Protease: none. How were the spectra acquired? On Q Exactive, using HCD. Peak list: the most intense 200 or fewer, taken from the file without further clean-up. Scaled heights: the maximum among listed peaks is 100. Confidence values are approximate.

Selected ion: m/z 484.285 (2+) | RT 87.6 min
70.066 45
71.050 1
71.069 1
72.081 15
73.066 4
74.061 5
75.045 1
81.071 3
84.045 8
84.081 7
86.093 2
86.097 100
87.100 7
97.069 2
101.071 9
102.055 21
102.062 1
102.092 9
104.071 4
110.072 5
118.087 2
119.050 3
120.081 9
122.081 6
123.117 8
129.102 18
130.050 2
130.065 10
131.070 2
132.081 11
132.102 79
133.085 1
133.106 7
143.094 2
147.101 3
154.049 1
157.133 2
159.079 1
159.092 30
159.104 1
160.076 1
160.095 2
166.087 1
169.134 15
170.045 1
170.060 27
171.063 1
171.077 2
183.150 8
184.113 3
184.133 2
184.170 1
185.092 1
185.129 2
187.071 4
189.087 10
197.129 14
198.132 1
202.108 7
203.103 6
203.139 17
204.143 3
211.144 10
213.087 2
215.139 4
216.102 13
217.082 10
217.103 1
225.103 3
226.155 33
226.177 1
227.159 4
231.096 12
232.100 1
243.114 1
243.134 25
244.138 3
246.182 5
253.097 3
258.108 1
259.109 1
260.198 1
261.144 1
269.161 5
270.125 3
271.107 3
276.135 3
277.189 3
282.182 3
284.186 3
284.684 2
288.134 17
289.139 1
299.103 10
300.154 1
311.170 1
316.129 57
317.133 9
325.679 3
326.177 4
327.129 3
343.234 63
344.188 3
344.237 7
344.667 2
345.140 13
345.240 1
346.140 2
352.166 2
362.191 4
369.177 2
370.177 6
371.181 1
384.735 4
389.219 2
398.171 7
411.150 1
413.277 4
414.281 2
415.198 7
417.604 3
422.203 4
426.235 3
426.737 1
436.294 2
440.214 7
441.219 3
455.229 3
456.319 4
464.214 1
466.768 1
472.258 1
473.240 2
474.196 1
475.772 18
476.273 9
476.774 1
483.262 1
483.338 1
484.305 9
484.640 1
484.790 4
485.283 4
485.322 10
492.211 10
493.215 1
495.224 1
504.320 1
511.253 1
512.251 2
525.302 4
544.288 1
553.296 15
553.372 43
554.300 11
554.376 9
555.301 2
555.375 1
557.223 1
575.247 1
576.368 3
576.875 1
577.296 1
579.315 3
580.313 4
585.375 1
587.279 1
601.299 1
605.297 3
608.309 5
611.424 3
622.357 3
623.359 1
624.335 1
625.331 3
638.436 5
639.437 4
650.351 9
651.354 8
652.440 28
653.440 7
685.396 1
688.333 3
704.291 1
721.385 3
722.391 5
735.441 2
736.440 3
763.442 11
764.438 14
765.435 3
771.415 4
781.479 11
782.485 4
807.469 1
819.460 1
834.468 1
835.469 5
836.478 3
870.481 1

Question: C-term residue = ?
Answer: V = valine.

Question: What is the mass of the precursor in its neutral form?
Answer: 966.555 Da [(m/z − 1.00728) × 2].

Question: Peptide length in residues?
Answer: 8 residues long.

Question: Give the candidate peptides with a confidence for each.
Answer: WEVPLPKV, probability 99%

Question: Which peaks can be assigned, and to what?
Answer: 118.087 y1+ | 246.182 y2+ | 343.234 y3+ | 456.319 y4+ | 553.372 y5+ | 277.189 y5++ | 652.440 y6+ | 781.479 y7+ | 316.129 b2+ | 415.198 b3+ | 512.251 b4+ | 625.331 b5+ | 722.391 b6+ | 288.134 a2+ | 475.772 prec-NH3++ | 169.134 VP-CO internal | 183.150 PL-CO internal | 197.129 VP internal | 211.144 PL internal | 226.155 PK internal | 436.294 PLPK internal | 70.066 immonium P | 72.081 immonium V | 84.045 immonium E-H2O | 84.081 immonium K-NH3 | 86.097 immonium L/I | 102.055 immonium E | 159.092 immonium W | 71.069 immonium P iso1 | 87.100 immonium L/I iso1 | 160.095 immonium W iso1 | 198.132 VP internal iso1 | 227.159 PK internal iso1 | 289.139 a2+ iso1 | 317.133 b2+ iso1 | 344.237 y3+ iso1 | 345.240 y3+ iso2 | 476.273 prec-NH3++ iso1 | 476.774 prec-NH3++ iso2 | 554.376 y5+ iso1 | 555.375 y5+ iso2 | 653.440 y6+ iso1 | 782.485 y7+ iso1